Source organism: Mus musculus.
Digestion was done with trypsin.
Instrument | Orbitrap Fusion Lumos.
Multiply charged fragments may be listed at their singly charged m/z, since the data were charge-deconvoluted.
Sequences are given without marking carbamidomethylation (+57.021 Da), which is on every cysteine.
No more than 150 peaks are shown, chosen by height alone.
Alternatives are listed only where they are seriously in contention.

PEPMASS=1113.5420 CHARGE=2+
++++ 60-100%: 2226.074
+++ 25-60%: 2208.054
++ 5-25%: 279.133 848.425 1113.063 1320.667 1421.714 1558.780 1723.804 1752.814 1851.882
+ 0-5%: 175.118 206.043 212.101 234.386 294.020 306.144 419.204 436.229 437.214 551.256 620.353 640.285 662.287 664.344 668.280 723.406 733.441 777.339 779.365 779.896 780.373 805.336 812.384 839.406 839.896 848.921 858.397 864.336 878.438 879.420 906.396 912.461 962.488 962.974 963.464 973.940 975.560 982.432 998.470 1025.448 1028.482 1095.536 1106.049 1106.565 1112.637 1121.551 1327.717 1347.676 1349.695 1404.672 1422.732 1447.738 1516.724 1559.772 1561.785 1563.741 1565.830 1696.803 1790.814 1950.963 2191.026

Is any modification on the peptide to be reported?
No, none.

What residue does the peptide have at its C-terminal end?
R = arginine.

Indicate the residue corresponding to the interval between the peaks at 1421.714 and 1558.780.
Between the peaks lies a gap of 137.066, matching histidine (H), for which the residue mass is 137.059.

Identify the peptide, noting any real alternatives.
AVMNDHHTSEEELLAIFNR
Assignment confidence: good

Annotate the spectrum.
175.12: y1 | 419.20: y3-NH3 | 436.23: y3 | 620.35: y5 | 640.29: a6 | 668.28: b6 | 733.44: y6 | 777.34: a7 | 779.90: y13++ | 805.34: b7 | 839.41: y14-H2O++ | 839.90: y14-NH3++ | 848.43: y14++ | 848.92: y14++ 13C | 906.40: b8 | 962.97: y16++ | 975.56: y8 | 1028.48: y17++ | 1320.67: y11 | 1404.67: y12-NH3 | 1421.71: y12 | 1558.78: y13 | 1559.77: y13 13C | 1790.81: b16

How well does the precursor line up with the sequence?
Since the calculated m/z is 1113.5340, the error works out to +7.2 ppm.

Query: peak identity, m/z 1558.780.
Ion y13 is the peak at m/z 1558.780: the last 13 residues (HTSEEELLAIFNR), charge 1+.